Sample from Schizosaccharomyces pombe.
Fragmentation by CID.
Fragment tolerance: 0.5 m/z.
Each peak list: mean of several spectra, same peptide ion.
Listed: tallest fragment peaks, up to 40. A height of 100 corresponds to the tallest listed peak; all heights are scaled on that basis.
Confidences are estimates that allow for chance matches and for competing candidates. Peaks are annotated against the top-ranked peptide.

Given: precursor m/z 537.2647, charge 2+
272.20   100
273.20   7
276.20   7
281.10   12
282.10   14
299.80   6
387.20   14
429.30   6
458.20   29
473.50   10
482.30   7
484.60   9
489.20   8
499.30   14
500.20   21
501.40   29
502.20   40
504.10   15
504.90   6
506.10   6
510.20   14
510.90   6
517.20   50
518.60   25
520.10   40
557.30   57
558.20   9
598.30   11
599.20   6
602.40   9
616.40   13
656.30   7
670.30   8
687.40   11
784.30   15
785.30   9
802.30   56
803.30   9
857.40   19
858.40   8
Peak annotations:
ion	m/z
y2	272.20
a3	276.20
y3	387.20
y8(2+)	429.30
y4	458.20
a5	489.20
b5-H2O	499.30
b5-NH3	500.20
b5	517.20
y5	557.30
y5+i	558.20
b6-H2O	598.30
b6	616.40
y6	656.30
b7-NH3	670.30
b7	687.40
b8-H2O	784.30
b8	802.30
b8+i	803.30
y8	857.40
y8+i	858.40
ID: SESNVVADPR
Certainty: 99%
Other contenders: none
Mods: none | Formula: C43H72N14O18 | Share of listed intensity explained: 63% | Bonds covered: 6 of 9